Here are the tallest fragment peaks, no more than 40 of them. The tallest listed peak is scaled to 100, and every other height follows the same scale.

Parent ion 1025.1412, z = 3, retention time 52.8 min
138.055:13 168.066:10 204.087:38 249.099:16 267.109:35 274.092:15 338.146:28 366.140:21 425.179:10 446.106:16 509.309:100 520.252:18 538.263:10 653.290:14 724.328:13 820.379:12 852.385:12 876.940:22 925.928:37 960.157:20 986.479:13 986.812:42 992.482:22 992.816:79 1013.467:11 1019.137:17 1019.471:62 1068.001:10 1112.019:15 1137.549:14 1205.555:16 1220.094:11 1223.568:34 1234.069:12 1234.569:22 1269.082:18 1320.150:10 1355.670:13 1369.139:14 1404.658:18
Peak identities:
| m/z | ion |
|---|---|
| 204.09 | b_4-H2O++ |
| 249.10 | b_2-H2O |
| 267.11 | b_2 |
| 338.15 | b_3 |
| 425.18 | b_4 |
| 509.31 | y_5 |
| 520.25 | b_5-H2O |
| 538.26 | b_5 |
| 653.29 | b_6 |
| 724.33 | b_7 |
| 820.38 | y_15++ |
| 852.39 | b_8 |
| 876.94 | y_17-H3PO4++ |
| 925.93 | y_17++ |
| 992.48 | p-H3PO4+++ |
| 1019.14 | p-H2O+++ |
| 1019.47 | p-NH3+++ |
| 1068.00 | y_21++ |
| 1205.56 | b_13-H2O |
| 1223.57 | b_13 |
| 1234.07 | b_25-H3PO4++ |
| 1234.57 | b_25-H3PO4++ isotope |
Match: EHASIDAQSGAGVPNPSTSAS(ph)PKKS(ph)PPPAK
Chance of being right: 0.45
Competing matches: EHASIDAQSGAGVPNPSTS(ph)ASPKKS(ph)PPPAK, 0.10; EHASIDAQSGAGVPNPS(ph)TSASPKKS(ph)PPPAK, 0.10; EHASIDAQSGAGVPNPSTS(ph)AS(ph)PKKSPPPAK, 0.10
Localization is not certain.
Observed mass: 3072.402 Da

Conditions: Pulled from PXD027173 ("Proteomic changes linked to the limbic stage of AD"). Material from Homo sapiens was analysed. Recorded for this sample: material: brain tissue, hippocampal formation; clinical group: Alzheimer's disease (Braak stage III-IV); extract: Fe(III)-IMAC phosphopeptide enrichment. The protease here was trypsin. The instrument in this experiment was Q Exactive HF; ions were fragmented by HCD.